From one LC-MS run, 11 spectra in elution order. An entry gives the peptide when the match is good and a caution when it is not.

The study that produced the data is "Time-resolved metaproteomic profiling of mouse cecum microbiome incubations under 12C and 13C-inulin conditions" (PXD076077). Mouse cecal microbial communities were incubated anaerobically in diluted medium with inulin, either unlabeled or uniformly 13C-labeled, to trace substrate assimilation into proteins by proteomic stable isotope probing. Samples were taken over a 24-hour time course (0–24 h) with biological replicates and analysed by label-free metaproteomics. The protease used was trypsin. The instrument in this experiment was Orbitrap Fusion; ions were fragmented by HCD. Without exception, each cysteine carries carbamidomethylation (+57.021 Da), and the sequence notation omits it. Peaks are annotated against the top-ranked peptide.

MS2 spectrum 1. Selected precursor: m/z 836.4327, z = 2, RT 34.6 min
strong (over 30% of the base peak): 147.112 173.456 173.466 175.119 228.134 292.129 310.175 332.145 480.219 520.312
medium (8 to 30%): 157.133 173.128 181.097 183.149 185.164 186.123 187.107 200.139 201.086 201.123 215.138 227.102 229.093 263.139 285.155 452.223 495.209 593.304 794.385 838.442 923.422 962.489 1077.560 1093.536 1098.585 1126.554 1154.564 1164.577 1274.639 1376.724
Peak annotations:
| m/z | ion |
|---|---|
| 147.112 | y1 |
| 310.175 | y2 |
| 520.312 | y4 |
| 1077.560 | y9 |
| 228.134 | b2 |
| 480.219 | b4 |
| 593.304 | b5 |
| 923.422 | b8 |
| 200.139 | a2 |
| 452.223 | a4 |
Shortlist:
  VQDHITNDINPLYK with an M+2 precursor, 99%
Molecular formula: C74H116N20O24
Explained intensity: 29%
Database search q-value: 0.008
Precursor neutral mass: 1670.851 Da (M+2 peak)

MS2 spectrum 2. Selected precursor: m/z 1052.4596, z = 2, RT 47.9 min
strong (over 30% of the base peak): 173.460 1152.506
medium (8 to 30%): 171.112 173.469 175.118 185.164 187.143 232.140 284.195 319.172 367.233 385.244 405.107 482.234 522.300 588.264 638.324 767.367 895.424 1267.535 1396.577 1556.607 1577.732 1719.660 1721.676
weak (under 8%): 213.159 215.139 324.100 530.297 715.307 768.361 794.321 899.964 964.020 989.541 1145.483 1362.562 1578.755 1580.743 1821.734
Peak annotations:
| m/z | ion |
|---|---|
| 175.118 | y1 |
| 232.140 | y2 |
| 319.172 | y3 |
| 482.234 | y4 |
| 638.324 | y6 |
| 767.367 | y7 |
| 895.424 | y9 |
| 1152.506 | y11 |
| 1267.535 | y12 |
| 1396.577 | y13 |
| 1556.607 | y14 |
| 1719.660 | y15 |
| 171.112 | b2 |
| 284.195 | b3 |
| 385.244 | b4 |
| 367.233 | b4-H2O |
| 530.297 | b5-H2O |
| 187.143 | internal LT-CO |
| 215.139 | internal LT |
| 324.100 | internal YC |
| 405.107 | internal CED |
Shortlist:
  GILTYCEDPCGAEGVYSGR, 99%
Molecular formula: C88H134N24O32S2
Explained intensity: 66%
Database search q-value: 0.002
Precursor neutral mass: 2102.905 Da

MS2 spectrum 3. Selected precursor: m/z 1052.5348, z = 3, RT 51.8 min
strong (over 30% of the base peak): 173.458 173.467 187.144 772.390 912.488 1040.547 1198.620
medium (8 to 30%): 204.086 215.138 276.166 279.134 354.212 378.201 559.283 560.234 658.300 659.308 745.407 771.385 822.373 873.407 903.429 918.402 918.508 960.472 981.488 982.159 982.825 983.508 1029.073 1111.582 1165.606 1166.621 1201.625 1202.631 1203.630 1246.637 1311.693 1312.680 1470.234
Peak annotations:
| m/z | ion |
|---|---|
| 276.166 | y2 |
| 559.283 | y5 |
| 912.488 | y8 |
| 1040.547 | y10 |
| 1111.582 | y11 |
| 1198.620 | y12 |
| 1311.693 | y13 |
| 215.138 | b2 |
| 378.201 | b3 |
| 822.373 | b15^2 |
| 187.144 | a2 |
| 354.212 | internal PQK |
Shortlist:
  TIYSAEYSDAKDADLVVISAGAPQKPGETR with an M+3 precursor, 90%
Molecular formula: C137H218N36O49
Explained intensity: 35%
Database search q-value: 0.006
Precursor neutral mass: 3154.583 Da (M+3 peak)

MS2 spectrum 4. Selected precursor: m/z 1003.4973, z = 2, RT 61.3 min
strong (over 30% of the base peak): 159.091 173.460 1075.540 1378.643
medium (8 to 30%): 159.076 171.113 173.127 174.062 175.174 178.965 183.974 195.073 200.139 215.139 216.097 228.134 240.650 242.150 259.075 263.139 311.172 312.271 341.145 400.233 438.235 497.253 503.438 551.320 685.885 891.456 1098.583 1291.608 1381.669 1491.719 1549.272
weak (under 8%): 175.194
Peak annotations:
| m/z | ion |
|---|---|
| 438.235 | y4 |
| 551.320 | y5 |
| 891.456 | y8 |
| 1075.540 | y10 |
| 1291.608 | y12 |
| 1378.643 | y13 |
| 1491.719 | y14 |
| 171.113 | b2 |
| 242.150 | b3 |
| 200.139 | y2-H2O |
| 497.253 | b5-H2O |
| 341.145 | internal PQD |
| 159.091 | immonium W |
Shortlist:
  IGAWSLSSEPSPQDLYGAK, 99%
Molecular formula: C90H136N22O30
Explained intensity: 50%
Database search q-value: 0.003
Precursor neutral mass: 2004.980 Da

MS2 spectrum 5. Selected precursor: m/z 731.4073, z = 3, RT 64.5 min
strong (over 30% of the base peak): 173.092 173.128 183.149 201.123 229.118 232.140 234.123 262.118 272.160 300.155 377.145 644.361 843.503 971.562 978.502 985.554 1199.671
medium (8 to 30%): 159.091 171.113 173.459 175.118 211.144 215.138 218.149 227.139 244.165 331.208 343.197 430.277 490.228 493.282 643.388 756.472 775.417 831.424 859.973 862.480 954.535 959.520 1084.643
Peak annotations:
| m/z | ion |
|---|---|
| 218.149 | y2 |
| 644.361 | y6 |
| 859.973 | y17^2 |
| 959.520 | y19^2 |
| 173.092 | b2 |
| 272.160 | b3 |
| 343.197 | b4 |
| 201.123 | y2-NH3 |
| 244.165 | a3 |
Shortlist:
  TAVAQGIAAAIVNHEVPDTLAK with an M+3 precursor, 85%
  none of these, 15%
Molecular formula: C96H161N27O31
Explained intensity: 21%
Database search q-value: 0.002
Precursor neutral mass: 2191.200 Da (M+3 peak)

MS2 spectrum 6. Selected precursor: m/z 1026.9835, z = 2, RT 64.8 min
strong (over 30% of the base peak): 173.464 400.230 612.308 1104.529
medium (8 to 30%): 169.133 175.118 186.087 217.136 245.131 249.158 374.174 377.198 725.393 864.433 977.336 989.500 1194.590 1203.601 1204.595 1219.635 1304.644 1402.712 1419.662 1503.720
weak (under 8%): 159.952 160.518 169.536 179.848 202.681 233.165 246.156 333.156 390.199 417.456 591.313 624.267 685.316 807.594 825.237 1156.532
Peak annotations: none made
Shortlist: no peptide assigned
Precursor neutral mass: 2051.952 Da

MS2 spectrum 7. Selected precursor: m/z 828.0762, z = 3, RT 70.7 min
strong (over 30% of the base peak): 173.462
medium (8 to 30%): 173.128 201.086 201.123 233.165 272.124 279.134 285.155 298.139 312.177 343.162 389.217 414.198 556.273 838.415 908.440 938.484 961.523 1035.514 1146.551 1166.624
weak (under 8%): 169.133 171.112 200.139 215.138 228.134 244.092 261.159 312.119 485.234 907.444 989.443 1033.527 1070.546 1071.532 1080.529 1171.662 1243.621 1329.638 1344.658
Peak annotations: none made
Shortlist: unassigned
Precursor neutral mass: 2481.207 Da

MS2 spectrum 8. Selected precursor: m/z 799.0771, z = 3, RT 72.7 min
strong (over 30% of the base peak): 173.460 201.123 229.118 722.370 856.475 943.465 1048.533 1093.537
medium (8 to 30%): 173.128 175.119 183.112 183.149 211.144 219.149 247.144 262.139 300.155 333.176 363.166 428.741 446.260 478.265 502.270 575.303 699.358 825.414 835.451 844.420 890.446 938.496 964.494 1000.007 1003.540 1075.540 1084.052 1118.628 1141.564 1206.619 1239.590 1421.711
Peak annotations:
| m/z | ion |
|---|---|
| 333.176 | y3 |
| 446.260 | y4 |
| 575.303 | y5 |
| 856.475 | y8 |
| 428.741 | y8^2 |
| 1003.540 | y9 |
| 502.270 | y9^2 |
| 201.123 | b2 |
| 183.112 | b2-H2O |
| 173.128 | a2 |
| 300.155 | internal ELG |
Shortlist:
  SISVQNPTSSAGYVFPIAELGEK with an M+1 precursor, 85%
  none of these, 15%
Molecular formula: C107H168N26O36
Explained intensity: 28%
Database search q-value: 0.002
Precursor neutral mass: 2394.209 Da (M+1 peak)

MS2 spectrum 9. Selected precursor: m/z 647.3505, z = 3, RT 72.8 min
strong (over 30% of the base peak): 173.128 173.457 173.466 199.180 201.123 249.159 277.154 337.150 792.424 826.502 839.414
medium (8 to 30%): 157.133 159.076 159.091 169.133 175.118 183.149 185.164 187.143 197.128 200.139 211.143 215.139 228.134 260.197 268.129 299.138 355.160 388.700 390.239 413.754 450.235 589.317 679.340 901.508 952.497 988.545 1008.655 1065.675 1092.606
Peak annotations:
| m/z | ion |
|---|---|
| 260.197 | y2 |
| 589.317 | y5 |
| 839.414 | y7 |
| 952.497 | y8 |
| 679.340 | b6 |
| 792.424 | b7 |
| 988.545 | b9 |
| 157.133 | a2 |
Shortlist:
  IAEHLDLPVISYAEELK, 90%
Molecular formula: C89H142N20O28
Explained intensity: 17%
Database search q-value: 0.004
Precursor neutral mass: 1939.030 Da

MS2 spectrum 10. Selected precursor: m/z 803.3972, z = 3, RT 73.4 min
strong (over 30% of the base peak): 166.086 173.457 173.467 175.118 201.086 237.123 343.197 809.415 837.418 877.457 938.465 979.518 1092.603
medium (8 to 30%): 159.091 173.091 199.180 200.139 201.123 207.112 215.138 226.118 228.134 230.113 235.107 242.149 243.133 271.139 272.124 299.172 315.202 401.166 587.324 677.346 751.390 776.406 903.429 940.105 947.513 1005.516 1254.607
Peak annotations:
| m/z | ion |
|---|---|
| 175.118 | y1 |
| 587.324 | y5 |
| 837.418 | y7 |
| 938.465 | y8 |
| 1254.607 | y11 |
Shortlist:
  AGYDTTVMTVITNTTSYANVQR with an M+2 precursor, 60%
  none of these, 40%
Precursor neutral mass: 2407.170 Da (M+2 peak)

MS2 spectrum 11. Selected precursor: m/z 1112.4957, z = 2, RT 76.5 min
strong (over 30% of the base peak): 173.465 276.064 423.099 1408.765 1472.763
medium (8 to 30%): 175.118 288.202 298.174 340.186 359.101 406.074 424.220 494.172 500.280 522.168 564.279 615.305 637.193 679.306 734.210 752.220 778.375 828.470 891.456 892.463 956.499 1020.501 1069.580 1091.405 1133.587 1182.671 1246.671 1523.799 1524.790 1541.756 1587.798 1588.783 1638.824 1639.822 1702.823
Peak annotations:
| m/z | ion |
|---|---|
| 175.118 | y1 |
| 288.202 | y2 |
| 276.064 | b2 |
| 423.099 | b3 |
| 522.168 | b4 |
| 637.193 | b5 |
| 752.220 | b6 |
| 1091.405 | b9 |
| 891.456 | y15-H2O^2 |
| 359.101 | b3-CH4SO |
| 734.210 | b6-H2O |
| 494.172 | a4 |
| 340.186 | internal PEL |
Shortlist:
  CDM[Oxidation]VDDPELLELVEMEIR with an M+2 precursor, 80%
  none of these, 20%
Precursor neutral mass: 2222.977 Da (M+2 peak)